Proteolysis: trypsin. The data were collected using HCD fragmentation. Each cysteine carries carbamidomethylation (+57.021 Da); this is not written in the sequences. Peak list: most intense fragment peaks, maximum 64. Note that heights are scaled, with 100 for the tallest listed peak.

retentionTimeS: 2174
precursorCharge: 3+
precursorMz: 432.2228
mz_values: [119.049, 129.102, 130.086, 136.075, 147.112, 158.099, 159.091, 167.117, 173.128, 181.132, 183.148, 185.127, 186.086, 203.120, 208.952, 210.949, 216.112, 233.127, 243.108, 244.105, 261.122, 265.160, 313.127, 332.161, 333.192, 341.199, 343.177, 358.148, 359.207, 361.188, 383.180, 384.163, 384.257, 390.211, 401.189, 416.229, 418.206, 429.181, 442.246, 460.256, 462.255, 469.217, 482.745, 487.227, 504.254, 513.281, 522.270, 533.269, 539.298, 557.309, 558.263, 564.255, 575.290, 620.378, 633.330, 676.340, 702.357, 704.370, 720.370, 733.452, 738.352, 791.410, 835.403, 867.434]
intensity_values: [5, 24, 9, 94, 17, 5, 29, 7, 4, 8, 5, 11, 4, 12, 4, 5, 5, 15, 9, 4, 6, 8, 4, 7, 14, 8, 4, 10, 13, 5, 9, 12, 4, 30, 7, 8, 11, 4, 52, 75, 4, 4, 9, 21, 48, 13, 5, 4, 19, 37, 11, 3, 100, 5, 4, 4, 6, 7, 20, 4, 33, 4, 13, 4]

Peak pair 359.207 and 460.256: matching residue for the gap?
That is a gap of 101.049, so it matches threonine (T) (residue mass 101.048).

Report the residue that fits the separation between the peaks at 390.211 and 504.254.
Measured gap 114.043 versus residue mass 114.043: a match to asparagine (N).

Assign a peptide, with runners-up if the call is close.
1. KMVTPYANGWK: near certain, 99%

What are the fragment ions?
129.102 y_1-H2O; 130.086 y_1-NH3; 136.075 immonium Y; 147.112 y_1; 159.091 immonium W; 186.086 int AN; 216.112 int GW-CO; 233.127 int PY-CO; 243.108 int ANG; 244.105 int GW; 261.122 int PY; 332.161 int MVT; 333.192 y_2; 341.199 b_3-H2O; 358.148 int NGW; 359.207 b_3; 390.211 y_3; 418.206 y_7++; 442.246 b_4-H2O; 460.256 b_4; 487.227 y_4-NH3; 504.254 y_4; 539.298 b_5-H2O; 557.309 b_5; 558.263 y_5-NH3; 575.290 y_5; 702.357 b_6-H2O; 720.370 b_6; 738.352 y_6; 791.410 b_7; 835.403 y_7

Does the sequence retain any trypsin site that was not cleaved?
The number of missed sites is 1: after K1.